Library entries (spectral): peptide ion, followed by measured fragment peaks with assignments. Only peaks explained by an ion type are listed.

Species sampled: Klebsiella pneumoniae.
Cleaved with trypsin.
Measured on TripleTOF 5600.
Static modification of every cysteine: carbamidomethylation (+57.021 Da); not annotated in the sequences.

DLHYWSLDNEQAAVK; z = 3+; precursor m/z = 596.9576
129.102 414 y1-H2O
130.086 349 y1-NH3
136.076 130 immonium Y
147.113 467 y1
159.092 127 immonium W
201.124 233 a2
229.118 140 b2
246.181 202 y2
301.130 130 internal-HY
317.218 259 y3
348.167 145 b3-H2O
366.177 999 b3
388.256 301 y4
499.289 150 y5-NH3
501.248 117 a4
516.314 141 y5
529.239 403 b4
645.354 158 y6
759.399 164 y7
784.342 314 b6-H2O
802.352 376 b6
How sure: 99%

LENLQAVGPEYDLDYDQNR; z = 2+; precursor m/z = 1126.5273
175.119 411 y1
243.134 581 b2
299.173 136 internal-QAV
313.187 153 internal-LQA
339.165 206 b3-H2O
356.193 155 internal-NLQ
357.178 663 b3
417.219 895 y3
470.261 178 b4
695.308 569 y5
923.419 432 y7
1427.629 270 y11
1484.640 999 y12
1583.678 270 y13
How sure: 99%